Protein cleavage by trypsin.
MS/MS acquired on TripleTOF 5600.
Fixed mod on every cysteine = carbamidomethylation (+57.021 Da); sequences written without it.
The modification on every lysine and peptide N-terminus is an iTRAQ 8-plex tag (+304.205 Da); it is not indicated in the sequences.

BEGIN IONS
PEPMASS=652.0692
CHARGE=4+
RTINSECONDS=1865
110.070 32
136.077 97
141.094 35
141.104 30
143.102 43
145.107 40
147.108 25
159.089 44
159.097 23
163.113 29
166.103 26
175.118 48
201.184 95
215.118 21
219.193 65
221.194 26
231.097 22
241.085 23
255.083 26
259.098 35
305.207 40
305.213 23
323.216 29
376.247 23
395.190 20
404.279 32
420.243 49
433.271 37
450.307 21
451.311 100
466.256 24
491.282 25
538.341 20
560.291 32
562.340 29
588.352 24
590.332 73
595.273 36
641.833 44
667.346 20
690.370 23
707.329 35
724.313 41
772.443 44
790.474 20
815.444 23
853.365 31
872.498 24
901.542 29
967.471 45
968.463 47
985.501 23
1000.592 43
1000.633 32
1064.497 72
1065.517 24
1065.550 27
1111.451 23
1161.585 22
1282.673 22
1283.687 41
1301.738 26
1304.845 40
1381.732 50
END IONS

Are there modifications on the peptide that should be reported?
None to report.

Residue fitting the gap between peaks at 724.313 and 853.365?
The spacing comes out at 129.052. That corresponds to glutamate (E), residue mass 129.043.

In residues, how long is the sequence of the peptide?
Peptide length = 19 residues.

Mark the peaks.
175.118 = y1+; 595.273 = y5+; 724.313 = y6+; 853.365 = y7+; 1111.451 = y9+; 433.271 = b1+; 690.370 = b3+; 1282.673 = b8+; 641.833 = b8++; 1381.732 = b9+; 215.118 = y2-NH3+; 110.070 = Imm-H; 305.213 = tag ion

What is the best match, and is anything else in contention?
QQEAHIRDVIEEEEESFGR (prob. 99%)

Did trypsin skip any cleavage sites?
The count is 1, after R7.